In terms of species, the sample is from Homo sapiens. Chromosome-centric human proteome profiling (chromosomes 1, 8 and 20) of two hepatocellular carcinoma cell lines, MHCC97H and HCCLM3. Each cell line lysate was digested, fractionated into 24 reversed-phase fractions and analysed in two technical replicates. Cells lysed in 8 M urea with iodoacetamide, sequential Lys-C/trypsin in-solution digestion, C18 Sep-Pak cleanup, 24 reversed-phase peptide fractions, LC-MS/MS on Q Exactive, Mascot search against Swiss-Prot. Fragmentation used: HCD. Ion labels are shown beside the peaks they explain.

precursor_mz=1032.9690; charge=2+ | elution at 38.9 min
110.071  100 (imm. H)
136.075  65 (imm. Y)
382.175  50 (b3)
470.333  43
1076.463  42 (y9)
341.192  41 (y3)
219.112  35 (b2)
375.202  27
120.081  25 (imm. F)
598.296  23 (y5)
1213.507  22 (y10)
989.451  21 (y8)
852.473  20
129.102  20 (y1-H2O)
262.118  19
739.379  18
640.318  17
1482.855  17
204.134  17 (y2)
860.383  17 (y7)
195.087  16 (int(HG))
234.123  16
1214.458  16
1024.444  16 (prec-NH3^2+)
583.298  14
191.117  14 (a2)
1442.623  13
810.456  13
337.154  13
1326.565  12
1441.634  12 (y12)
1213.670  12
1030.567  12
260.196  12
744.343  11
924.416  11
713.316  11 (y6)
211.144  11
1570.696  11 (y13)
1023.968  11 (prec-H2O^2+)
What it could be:
#1 FAYLEDLHSEFDEQHGK, very strong
Elemental formula: C93H129N23O31
Monoisotopic mass: 2063.9225 Da
Precursor error: +0.5 ppm
Explained intensity: 63%
Backbone bonds with an ion: 12 of 16
Protein: Vesicle-trafficking protein SEC22b (SEC22B, O75396)
Protein positions: 85-101
Species: Homo sapiens
Precursor neutral mass: 2063.923 Da